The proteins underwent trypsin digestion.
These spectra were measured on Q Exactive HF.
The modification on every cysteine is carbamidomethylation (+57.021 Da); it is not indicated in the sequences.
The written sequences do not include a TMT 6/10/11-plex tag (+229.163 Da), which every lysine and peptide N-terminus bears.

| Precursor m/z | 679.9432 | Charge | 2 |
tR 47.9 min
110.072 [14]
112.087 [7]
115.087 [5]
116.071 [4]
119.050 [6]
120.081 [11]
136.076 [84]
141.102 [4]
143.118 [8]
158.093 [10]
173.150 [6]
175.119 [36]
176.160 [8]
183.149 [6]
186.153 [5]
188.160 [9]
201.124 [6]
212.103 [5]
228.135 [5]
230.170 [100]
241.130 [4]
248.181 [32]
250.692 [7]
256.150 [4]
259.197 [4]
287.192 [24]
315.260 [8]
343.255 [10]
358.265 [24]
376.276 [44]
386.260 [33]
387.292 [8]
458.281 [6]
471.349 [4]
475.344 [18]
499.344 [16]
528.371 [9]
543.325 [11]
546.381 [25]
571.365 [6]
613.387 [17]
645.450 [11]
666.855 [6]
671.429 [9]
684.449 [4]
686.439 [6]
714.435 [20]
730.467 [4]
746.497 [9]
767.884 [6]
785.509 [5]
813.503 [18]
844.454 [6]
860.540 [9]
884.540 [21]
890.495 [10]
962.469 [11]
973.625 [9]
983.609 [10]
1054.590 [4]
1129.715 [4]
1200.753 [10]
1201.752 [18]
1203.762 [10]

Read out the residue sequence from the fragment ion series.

With a charge of 2+, the precursor at m/z 679.9432 amounts to 1357.872 Da as a neutral molecule.

For the y series, read from the C-terminus and start from water plus a proton (19.018):
y1 376.276: +357.258 = K(+229.16)
y2 475.344: +99.068 = V
y3 546.381: +71.037 = A
y4 645.450: +99.069 = V
y5 746.497: +101.047 = T
y6 860.540: +114.043 = N
y7 973.625: +113.085 = L/I
End of the y ladder to MH+: 385.25 = a mass that would fit R, or G + V, after taking off the terminal +229.16

b series | from N-terminus | start H+ (1.007):
b1 287.192: +286.185 = G with the terminal +229.16
b2 386.260: +99.068 = V
b3 499.344: +113.084 = L/I
b4 613.387: +114.043 = N
b5 714.435: +101.048 = T
b6 813.503: +99.068 = V
b7 884.540: +71.037 = A
b8 983.609: +99.069 = V
Subtract the last b ion from the whole peptide (MH+, less water): 357.26 = K(+229.16)

The matching sequence is GVLNTVAVK, which has a calculated mass of 1357.870 Da. These steps cannot tell L from I.

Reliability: confident, 99%
Peak labels: 230.170 intact tag, 376.276 y1, 386.260 b2, 546.381 y3, 287.192 b1, 358.265 a2, 884.540 b7, 714.435 b5, 813.503 b6, 475.344 y2, 613.387 b4, 499.344 b3, 645.450 y4, 983.609 b8, 860.540 y6, 746.497 y5, 671.429 prec-NH3(2+), 528.371 y3-H2O, 973.625 y7, 686.439 a5, 785.509 a6, 471.349 a3, 259.197 a1